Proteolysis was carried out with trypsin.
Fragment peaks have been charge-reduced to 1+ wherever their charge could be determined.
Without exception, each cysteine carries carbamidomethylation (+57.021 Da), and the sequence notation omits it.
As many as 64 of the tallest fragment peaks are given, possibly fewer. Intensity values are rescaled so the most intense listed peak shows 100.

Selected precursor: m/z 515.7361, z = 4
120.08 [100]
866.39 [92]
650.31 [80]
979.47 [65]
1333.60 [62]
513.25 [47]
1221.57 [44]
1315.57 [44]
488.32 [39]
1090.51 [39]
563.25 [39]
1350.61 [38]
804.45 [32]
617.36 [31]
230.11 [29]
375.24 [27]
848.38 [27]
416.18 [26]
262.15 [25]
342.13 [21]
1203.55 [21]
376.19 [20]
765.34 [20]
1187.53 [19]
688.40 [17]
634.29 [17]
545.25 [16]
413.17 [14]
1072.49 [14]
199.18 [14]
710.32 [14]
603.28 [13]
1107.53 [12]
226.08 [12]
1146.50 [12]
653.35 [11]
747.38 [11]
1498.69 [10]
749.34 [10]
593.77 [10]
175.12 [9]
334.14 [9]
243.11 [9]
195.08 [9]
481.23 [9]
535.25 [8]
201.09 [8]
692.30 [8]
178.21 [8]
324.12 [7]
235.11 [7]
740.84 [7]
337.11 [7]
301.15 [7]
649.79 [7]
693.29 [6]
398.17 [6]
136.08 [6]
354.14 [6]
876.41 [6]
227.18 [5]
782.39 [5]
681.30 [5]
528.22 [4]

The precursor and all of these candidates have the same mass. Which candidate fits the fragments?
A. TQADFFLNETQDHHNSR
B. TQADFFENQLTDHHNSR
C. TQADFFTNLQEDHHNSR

Answer: B, TQADFFENQLTDHHNSR.

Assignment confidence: very strong
Fragment ions: immonium F = 120.08, y1 = 175.12, b2 = 230.11, internal NQ = 243.11, y2 = 262.15, b3 = 301.15, internal ADF = 334.14, internal TDH = 354.14, y3 = 376.19, b4-H2O = 398.17, b4 = 416.18, y8-H2O^2 = 481.23, y4 = 513.25, a5 = 535.25, b5 = 563.25, y5 = 650.31, b6-H2O = 692.30, b6-NH3 = 693.29, b6 = 710.32, y12-NH3^2 = 740.84, y12^2 = 749.34, y6 = 765.34, y7-H2O = 848.38, y7 = 866.39, y8 = 979.47, y9-NH3 = 1090.51, y9 = 1107.53, y10-H2O = 1203.55, y10 = 1221.57, y11-NH3 = 1333.60, y11 = 1350.61